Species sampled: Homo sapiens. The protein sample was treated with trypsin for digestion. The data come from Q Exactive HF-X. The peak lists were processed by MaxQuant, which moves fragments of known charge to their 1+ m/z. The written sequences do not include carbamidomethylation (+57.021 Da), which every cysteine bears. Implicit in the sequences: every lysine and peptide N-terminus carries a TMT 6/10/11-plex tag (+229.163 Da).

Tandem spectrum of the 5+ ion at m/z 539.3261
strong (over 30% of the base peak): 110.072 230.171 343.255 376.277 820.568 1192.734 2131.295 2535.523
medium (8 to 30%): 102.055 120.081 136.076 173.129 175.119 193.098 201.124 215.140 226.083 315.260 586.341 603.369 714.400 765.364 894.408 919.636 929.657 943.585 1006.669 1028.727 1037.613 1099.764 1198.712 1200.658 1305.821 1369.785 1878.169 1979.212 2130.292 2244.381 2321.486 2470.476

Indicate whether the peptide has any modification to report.
None.

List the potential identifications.
IENQTNKTIDASVSKK
Certainty: 0.99

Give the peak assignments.
102.055 immonium E
230.171 intact tag
315.260 a1
343.255 b1
376.277 y1
586.341 b3
714.400 b4
820.568 y3
919.636 y4
1006.669 y5
1192.734 y7
1305.821 y8
1369.785 b8-H2O
1878.169 y11
1979.212 y12

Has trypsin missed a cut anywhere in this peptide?
The enzyme failed to cut after K7 and K15, giving a count of 2.